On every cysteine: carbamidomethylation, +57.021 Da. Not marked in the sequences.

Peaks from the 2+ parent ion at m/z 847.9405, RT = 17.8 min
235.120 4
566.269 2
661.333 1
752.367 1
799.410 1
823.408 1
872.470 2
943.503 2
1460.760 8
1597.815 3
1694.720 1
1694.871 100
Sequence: PHPYASVAPISEAVEK, probability 90%
Mods: none
Calculated monoisotopic mass: 1693.8675 Da
Precursor error: -0.6 ppm
Protein: Uncharacterized protein (Amuc_1411, B2UKW1)
Location: 136-151
Termini: one end was not made by the enzyme
Order not fixed by the main ion series: P3-A5, S6-V7, P9-K16
Peak assignments: 235.120 (b2) | 566.269 (b5) | 752.367 (b7) | 799.410 (y15 2+) | 823.408 (b8) | 872.470 (y8) | 943.503 (y9) | 1460.760 (y14) | 1597.815 (y15) | 1694.871 (precursor)

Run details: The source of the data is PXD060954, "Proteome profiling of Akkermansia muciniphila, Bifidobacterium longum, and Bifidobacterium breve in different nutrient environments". Organism of origin: Akkermansia muciniphila ATCC BAA-835. Recorded for this sample: strain: ATCC BAA-835; treatment: monoculture; medium: BHI base medium; material: cell pellet; time: 24 h. For digestion, trypsin was used. Instrument of acquisition: timsTOF Pro.